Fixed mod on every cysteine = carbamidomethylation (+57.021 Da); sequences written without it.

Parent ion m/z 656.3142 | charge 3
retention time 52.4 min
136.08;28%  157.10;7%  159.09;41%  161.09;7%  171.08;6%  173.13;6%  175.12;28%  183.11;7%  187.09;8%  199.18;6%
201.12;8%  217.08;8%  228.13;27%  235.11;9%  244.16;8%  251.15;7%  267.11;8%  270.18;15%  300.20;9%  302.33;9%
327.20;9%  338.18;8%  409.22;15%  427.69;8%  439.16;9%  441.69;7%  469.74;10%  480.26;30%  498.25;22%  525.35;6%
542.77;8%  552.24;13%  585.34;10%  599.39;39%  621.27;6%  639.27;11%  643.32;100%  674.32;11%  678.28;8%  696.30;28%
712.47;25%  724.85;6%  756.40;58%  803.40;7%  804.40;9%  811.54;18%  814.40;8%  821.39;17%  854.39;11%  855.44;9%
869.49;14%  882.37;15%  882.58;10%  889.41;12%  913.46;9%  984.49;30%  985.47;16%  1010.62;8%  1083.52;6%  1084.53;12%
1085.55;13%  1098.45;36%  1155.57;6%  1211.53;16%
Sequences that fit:
#1 HEGDISGWTDLIYAAYR (0.99)
Modifications: none
Calculated monoisotopic mass: 1965.9221 Da
Precursor error: -0.7 ppm
Bonds covered: 13 of 16
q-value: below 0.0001
Ion assignments: {"y1": 175.12, "y2": 338.18, "y3": 409.22, "y4": 480.26, "y5": 643.32, "y6": 756.40, "y7": 869.49, "y9": 1085.55, "b2": 267.11, "b4": 439.16, "b5": 552.24, "b6": 639.27, "b7": 696.30, "b8": 882.37, "b8^2+": 441.69, "b10": 1098.45, "b11": 1211.53, "b6-18": 621.27, "b7-18": 678.28, "a8": 854.39, "int. IS-28": 173.13, "int. IS-18": 183.11, "int. IS": 201.12, "int. TD": 217.08, "int. YA": 235.11, "immonium Y": 136.08, "immonium W": 159.09}

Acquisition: The biological material was derived from Giardia duodenalis assemblage B. Conditions of this sample: strain: WBC6; material: trophozoites; genotype: wild type (untransfected); medium: modified TYI-S-33. Digestion: trypsin. These are HCD spectra acquired on Q Exactive HF.